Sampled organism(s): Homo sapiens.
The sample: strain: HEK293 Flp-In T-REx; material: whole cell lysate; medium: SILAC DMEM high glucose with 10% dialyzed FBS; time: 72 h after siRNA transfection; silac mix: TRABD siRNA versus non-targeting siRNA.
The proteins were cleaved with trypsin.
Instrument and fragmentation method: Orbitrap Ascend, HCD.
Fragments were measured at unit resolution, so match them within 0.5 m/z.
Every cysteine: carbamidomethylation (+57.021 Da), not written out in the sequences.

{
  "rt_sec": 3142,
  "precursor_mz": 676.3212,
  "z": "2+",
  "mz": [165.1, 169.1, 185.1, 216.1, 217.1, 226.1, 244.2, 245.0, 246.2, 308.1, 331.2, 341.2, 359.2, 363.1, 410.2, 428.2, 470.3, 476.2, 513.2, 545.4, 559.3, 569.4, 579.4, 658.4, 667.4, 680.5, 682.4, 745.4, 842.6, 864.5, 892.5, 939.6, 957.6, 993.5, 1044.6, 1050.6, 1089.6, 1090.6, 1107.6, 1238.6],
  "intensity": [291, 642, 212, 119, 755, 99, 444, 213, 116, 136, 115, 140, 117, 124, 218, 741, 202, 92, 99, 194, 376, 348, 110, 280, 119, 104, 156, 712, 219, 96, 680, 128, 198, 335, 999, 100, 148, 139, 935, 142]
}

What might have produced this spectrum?
FCSDCIVTALR(+10)
Reliability: 0.99

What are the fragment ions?
1044.6,y9
569.4,y5
842.6,y7
185.1,y1
470.3,y4
957.6,y8
682.4,y6
308.1,b2
939.6,y8-H2O
667.4,parent-H2O 2+

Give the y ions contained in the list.
y1, y4, y5, y6, y7, y8 and y9.